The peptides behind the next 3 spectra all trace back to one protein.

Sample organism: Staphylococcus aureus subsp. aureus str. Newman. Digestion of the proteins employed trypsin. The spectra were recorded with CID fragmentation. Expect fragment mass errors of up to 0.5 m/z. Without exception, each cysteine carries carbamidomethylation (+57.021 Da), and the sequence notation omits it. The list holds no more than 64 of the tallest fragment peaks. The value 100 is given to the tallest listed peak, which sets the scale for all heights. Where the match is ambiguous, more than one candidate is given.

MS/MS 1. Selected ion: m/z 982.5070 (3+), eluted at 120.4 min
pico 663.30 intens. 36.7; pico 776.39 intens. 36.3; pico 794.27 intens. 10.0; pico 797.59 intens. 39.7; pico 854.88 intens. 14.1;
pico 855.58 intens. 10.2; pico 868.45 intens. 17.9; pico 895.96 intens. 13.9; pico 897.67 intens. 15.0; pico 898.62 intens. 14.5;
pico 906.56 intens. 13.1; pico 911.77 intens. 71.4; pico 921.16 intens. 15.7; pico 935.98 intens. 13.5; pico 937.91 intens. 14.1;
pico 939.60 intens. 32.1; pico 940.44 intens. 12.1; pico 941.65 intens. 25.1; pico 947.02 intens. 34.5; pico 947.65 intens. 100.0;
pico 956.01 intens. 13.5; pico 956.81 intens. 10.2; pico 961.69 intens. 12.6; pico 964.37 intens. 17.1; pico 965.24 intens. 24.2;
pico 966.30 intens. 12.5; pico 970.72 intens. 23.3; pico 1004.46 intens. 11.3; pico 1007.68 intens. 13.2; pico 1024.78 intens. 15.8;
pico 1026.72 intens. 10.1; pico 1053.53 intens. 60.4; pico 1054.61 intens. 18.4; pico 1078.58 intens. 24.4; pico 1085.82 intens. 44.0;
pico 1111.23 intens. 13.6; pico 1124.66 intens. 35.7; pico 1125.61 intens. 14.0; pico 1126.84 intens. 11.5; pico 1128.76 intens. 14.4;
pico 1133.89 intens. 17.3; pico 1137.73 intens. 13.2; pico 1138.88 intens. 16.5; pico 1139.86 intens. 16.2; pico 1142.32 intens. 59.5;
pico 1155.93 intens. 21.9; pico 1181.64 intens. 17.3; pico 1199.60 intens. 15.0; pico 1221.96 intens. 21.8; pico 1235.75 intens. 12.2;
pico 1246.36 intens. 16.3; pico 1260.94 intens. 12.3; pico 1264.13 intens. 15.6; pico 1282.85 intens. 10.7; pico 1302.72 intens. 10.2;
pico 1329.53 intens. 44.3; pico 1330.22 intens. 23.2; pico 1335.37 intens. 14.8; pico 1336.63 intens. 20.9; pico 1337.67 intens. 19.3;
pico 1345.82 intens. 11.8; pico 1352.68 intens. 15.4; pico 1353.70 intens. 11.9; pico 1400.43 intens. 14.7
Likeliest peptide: GKTLIENAAKEPEIVDLANYINEMGGR
ID confidence: secure
Annotation:
ion	m/z
b17 2+	911.77
y9	1053.53
b21 2+	1142.32
b24 2+	1329.53
b20 2+	1085.82
b15 2+	797.59
y6	663.30
y7	776.39
y10	1124.66
b18 2+	947.02
y8	939.60
y24 2+	1330.22
y9 13C	1054.61
y18 2+	1024.78
y12	1352.68
y10 13C	1125.61
y16 2+	895.96
b11-H2O	1137.73
b12-NH3	1235.75
y8 13C	940.44
y12 13C	1353.70
b19 2+	1004.46
b10	1026.72

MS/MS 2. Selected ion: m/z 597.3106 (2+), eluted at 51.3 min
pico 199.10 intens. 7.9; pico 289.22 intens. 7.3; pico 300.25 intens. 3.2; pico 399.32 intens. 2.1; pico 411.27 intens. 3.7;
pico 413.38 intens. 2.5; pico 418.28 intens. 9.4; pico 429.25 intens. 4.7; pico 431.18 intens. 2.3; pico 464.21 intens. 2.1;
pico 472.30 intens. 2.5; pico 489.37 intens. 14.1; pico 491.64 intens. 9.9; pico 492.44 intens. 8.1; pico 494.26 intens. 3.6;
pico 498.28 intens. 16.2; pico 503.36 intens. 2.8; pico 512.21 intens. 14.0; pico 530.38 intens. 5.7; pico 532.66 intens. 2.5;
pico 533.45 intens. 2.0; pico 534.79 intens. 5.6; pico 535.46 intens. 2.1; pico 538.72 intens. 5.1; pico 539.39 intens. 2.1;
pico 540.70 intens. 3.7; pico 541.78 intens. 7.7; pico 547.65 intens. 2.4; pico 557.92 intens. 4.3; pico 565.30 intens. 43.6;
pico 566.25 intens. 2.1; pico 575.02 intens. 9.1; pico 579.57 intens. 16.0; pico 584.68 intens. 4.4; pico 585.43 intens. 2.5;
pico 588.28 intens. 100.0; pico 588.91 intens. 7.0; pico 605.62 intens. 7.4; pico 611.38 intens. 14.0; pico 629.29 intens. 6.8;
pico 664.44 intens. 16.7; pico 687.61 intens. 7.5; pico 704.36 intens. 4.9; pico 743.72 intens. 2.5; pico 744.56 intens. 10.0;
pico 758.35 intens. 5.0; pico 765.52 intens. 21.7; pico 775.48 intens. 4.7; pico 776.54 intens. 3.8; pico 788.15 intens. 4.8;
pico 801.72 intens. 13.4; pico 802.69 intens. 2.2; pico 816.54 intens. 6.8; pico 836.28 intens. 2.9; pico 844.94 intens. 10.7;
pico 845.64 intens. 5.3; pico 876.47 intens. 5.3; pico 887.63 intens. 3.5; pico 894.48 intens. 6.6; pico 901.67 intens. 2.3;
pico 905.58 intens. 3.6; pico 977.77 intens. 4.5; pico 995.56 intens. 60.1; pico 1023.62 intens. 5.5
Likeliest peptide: VVTETVFENR
ID confidence: secure
Annotation:
ion	m/z
p-H2O 2+	588.28
y8	995.56
y4	565.30
y6	765.52
y5	664.44
y8 2+	498.28
y8-H2O 2+	489.37
b5-H2O	512.21
b6-H2O	611.38
y3	418.28
y2	289.22
y7	894.48
b5	530.38
y7-H2O	876.47
b4	429.25
b4-H2O	411.27
b8	905.58
b3	300.25
y4 13C	566.25

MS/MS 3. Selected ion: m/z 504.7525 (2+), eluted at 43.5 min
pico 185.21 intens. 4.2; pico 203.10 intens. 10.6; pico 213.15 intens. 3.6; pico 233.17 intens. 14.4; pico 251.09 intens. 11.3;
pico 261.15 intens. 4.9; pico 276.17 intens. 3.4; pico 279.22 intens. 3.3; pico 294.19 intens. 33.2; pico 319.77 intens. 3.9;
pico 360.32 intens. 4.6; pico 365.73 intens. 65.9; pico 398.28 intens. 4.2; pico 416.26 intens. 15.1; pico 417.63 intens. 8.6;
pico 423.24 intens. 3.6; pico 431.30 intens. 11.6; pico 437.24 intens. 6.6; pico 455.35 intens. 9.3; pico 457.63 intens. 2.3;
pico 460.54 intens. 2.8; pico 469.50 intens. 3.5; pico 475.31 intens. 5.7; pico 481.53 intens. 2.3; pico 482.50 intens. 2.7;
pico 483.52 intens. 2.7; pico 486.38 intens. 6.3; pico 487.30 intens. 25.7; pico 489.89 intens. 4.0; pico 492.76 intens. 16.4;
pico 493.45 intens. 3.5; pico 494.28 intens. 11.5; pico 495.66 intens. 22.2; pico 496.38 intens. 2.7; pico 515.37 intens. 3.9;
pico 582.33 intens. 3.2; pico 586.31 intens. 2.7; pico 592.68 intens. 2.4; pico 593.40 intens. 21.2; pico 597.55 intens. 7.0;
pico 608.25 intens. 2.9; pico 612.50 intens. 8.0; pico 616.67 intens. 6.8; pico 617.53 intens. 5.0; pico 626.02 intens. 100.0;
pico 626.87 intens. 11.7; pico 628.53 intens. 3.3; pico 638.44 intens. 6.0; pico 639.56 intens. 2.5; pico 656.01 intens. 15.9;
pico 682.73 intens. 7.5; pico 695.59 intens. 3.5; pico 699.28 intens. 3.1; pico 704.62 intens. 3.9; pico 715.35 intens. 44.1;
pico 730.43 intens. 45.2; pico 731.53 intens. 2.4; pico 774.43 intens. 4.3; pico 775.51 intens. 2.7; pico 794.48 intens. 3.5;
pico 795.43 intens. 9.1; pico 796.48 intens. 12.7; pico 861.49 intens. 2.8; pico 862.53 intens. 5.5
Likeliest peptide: FMHVAEFK
ID confidence: secure
Annotation:
ion	m/z
y6 2+	365.73
y6	730.43
b6	715.35
y2	294.19
a4	487.30
p-H2O 2+	495.66
y5	593.40
b3	416.26
y7 2+	431.30
y4	494.28
a2	251.09
b7	862.53
b2-H2O	261.15
b3-H2O	398.28
b4	515.37
y3	423.24
y2-H2O	276.17
b2	279.22
y7	861.49
b5	586.31
y6 13C	731.53

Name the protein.
UDP-N-acetylglucosamine 1-carboxyvinyltransferase 1 (murA1, Q931H5).

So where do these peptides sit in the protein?
GKTLIENAAKEPEIVDLANYINEMGGR (182-208), VVTETVFENR (325-334), FMHVAEFK (335-342).

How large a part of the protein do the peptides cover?
Residue count: 45 covered of 421 total (11%).